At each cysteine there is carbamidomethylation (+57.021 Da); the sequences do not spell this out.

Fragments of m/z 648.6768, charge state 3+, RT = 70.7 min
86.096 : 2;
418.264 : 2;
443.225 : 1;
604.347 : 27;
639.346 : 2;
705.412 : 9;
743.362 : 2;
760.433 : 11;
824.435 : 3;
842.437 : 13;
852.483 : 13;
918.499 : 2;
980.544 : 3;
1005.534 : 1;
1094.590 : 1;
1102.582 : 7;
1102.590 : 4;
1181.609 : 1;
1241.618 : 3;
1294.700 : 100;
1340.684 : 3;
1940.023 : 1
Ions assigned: y(6)+ = 604.347; y(8)+ = 760.433; y(10)+ = 918.499; y(11)+ = 1005.534; y(12)+ = 1102.590; b(9)+ = 743.362; b(10)+ = 842.437; b(15)+ = 1241.618; b(16)+ = 1340.684; b(10)-H2O+ = 824.435; immonium L/I = 86.096
Likeliest peptide: AGSGALTQGVPSSAGVPAAFAK (confidence 90%)
Precursor mass error: -1.4 ppm
Intensity explained: 34%
Order taken from the database: A1-G9, S13-A14, P17-K22

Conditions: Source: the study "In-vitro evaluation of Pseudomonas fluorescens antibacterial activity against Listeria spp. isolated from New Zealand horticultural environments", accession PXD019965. This sample is of Pseudomonas fluorescens origin. Sample details: material: cells; medium: BHI broth; time: 24 h growth; extract: whole-cell lysate, tryptic digest. Proteolysis: trypsin. The mass spectrometer was TripleTOF 6600.